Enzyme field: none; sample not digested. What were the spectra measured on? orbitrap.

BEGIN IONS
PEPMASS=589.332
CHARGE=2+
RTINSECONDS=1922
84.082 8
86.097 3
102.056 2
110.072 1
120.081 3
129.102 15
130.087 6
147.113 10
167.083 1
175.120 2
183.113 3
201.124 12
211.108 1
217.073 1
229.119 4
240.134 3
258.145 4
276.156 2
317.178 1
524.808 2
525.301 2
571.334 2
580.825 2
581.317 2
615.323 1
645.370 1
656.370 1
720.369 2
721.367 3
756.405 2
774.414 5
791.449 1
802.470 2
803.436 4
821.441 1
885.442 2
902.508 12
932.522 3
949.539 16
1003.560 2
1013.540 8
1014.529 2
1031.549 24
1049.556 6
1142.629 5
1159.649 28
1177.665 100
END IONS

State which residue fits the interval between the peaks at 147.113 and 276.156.
The gap is 129.043, which matches glutamate (E), residue mass 129.043.

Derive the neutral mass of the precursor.
The expression (m/z − 1.00728) × 2 evaluates to 1176.649 Da.

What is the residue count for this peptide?
Its length is 9 residues.

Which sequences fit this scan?
EVIRFEKEK
Estimated probability: 99%
Other contenders: none close

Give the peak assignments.
y1 = 147.113, y2 = 276.156, y7 = 949.539, y8++ = 524.808, b2 = 229.119, b5 = 645.370, b6 = 774.414, b7 = 902.508, b8 = 1031.549, y1-H2O = 129.102, y1-NH3 = 130.087, y2-H2O = 258.145, y7-NH3 = 932.522, b2-H2O = 211.108, b6-H2O = 756.405, b8-H2O = 1013.540, b8-NH3 = 1014.529, a1 = 102.056, a2 = 201.124, a8 = 1003.560, precursor-NH3++ = 580.825, Imm-K-NH3 = 84.082, Imm-L/I = 86.097, Imm-F = 120.081

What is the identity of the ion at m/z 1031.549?
m/z 1031.549, ion b8, the first 8 residues (EVIRFEKE), charge 1+.

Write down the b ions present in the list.
b2, b5, b6, b7 and b8.